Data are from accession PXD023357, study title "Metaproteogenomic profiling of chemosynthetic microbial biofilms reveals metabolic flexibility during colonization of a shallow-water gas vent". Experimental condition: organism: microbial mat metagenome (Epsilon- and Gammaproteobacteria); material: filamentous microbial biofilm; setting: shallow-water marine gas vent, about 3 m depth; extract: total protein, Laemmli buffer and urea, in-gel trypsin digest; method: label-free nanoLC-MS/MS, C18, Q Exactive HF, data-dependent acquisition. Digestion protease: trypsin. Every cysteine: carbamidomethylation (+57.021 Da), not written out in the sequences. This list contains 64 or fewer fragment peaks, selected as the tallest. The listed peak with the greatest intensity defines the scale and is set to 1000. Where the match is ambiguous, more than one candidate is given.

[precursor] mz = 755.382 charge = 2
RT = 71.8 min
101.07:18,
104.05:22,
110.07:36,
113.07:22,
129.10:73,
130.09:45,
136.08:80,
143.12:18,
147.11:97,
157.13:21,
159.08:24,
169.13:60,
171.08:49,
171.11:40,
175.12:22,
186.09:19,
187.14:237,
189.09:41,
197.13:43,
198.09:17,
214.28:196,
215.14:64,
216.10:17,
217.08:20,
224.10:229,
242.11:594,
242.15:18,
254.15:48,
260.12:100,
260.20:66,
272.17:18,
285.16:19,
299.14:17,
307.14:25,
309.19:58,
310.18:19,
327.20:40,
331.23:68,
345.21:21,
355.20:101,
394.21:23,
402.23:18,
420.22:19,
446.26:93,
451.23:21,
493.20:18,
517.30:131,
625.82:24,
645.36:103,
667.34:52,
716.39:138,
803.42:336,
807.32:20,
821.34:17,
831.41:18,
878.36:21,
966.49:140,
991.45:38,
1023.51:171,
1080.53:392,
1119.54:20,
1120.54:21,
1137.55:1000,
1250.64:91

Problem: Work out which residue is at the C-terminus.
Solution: Lysine, symbol K.

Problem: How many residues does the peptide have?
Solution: Length: 16 residues.

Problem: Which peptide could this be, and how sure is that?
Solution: ASTLGGGYSAQADALK
Confidence: confident

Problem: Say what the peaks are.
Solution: 147.11 [y1], 260.20 [y2], 331.23 [y3], 446.26 [y4], 517.30 [y5], 645.36 [y6], 716.39 [y7], 803.42 [y8], 966.49 [y9], 1023.51 [y10], 1080.53 [y11], 1137.55 [y12], 1250.64 [y13], 625.82 [y13 2+], 159.08 [b2], 260.12 [b3], 129.10 [y1-H2O], 130.09 [y1-NH3], 1119.54 [y12-H2O], 667.34 [y14-H2O 2+], 242.11 [b3-H2O], 355.20 [b4-H2O], 143.12 [internal LG-CO], 171.08 [internal ST-H2O], 171.11 [internal LG], 187.14 [internal TL-CO], 189.09 [internal ST], 197.13 [internal TL-H2O], 215.14 [internal TL], 285.16 [internal LGGG], 101.07 [immonium Q], 136.08 [immonium Y], 1120.54 [y12-H2O isotope]

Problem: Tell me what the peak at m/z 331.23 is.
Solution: The ion observed at m/z 331.23 is y3. It represents the last 3 residues (ALK), charge 1+.